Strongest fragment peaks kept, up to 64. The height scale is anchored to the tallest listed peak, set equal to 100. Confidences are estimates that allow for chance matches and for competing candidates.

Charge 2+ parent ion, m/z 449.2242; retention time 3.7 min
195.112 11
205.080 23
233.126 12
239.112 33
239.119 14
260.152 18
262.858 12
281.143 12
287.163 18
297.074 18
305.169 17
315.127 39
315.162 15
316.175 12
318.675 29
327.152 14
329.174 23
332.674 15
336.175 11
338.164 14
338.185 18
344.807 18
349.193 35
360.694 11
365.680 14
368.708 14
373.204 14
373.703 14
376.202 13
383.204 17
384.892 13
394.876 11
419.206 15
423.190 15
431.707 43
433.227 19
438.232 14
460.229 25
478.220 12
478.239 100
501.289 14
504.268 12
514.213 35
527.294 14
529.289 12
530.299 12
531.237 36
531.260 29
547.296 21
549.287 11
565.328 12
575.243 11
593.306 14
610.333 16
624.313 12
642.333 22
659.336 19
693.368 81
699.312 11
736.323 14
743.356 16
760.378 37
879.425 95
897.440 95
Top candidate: HTKPTQAD (fairly confident)
Modified residues: none
Chemical formula: C37H60N12O14
Calculated mass: 896.4352 Da
Mass error: -1.5 ppm
Share of listed intensity explained: 35%
Backbone bonds with an ion: 4 of 7
From protein: Large ribosomal subunit protein uL24 (rplX, B8H4E5)
Organism: Caulobacter vibrioides
Observed mass: 896.434 Da
Specificity: one end was not made by the enzyme
Interpreted peaks: 205.080 [y2], 239.112 [b2], 315.127 [y3-H2O], 338.185 [b6-H2O++], 349.193 [b3-H2O], 373.703 [b7-H2O++], 514.213 [y5-NH3], 531.237 [y5], 547.296 [b5-H2O], 659.336 [y6], 693.368 [b6], 743.356 [y7-NH3], 760.378 [y7], 897.440 [prec]

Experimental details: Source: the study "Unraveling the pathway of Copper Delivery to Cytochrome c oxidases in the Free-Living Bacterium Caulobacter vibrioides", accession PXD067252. Taxonomy: Caulobacter vibrioides NA1000. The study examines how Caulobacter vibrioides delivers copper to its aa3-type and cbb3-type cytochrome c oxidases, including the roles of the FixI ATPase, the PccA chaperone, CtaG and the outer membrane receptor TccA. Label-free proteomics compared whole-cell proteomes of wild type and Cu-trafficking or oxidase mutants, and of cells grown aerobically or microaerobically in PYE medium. Sample conditions: strain: NA1000; material: whole cells. The enzyme used for digestion was trypsin. Which instrument? timsTOF Pro.